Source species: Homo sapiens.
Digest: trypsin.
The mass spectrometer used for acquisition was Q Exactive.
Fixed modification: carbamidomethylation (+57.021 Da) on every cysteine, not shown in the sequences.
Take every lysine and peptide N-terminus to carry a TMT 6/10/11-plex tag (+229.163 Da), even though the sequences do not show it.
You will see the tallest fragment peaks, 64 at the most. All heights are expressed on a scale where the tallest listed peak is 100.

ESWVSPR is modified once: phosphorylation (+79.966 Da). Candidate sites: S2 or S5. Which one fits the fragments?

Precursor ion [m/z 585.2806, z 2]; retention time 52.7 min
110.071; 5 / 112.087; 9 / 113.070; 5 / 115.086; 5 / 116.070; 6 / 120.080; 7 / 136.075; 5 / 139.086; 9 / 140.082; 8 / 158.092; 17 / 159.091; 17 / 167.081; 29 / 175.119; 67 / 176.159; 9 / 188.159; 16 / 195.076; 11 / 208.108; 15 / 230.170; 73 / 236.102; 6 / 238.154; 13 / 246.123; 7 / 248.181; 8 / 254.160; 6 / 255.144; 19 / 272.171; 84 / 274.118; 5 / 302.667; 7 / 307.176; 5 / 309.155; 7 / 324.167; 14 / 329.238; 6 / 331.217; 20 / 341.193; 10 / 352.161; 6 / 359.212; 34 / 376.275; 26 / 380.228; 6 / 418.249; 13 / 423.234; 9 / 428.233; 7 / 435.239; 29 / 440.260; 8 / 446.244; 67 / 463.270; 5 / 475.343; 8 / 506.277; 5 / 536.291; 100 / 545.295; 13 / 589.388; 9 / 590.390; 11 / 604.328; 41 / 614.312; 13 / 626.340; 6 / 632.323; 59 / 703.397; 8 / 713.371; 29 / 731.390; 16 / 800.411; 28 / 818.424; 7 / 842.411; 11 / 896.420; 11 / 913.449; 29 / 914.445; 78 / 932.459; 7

Site = S5; peptide = ESWVS[Phospho]PR. S5, not S2, is consistent with b2 at 446.244, b3 at 632.323 and b4 at 731.390.

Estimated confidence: very strong
Ion assignments:
R-17 immonium 112.087
y1-17 158.092
W immonium 159.091
y1 175.119
cleaved tag 230.170
int SW-28 246.123
y2-18 254.160
y2-17 255.144
y2 272.171
int SW 274.118
a1 331.217
y3-98 341.193
b1 359.212
a2 418.249
b2-18 428.233
y4-98 440.260
b2 446.244
p-98^2+ 536.291
a3 604.328
b3-18 614.312
y5-98 626.340
b3 632.323
a4 703.397
b4 731.390
b5-98 800.411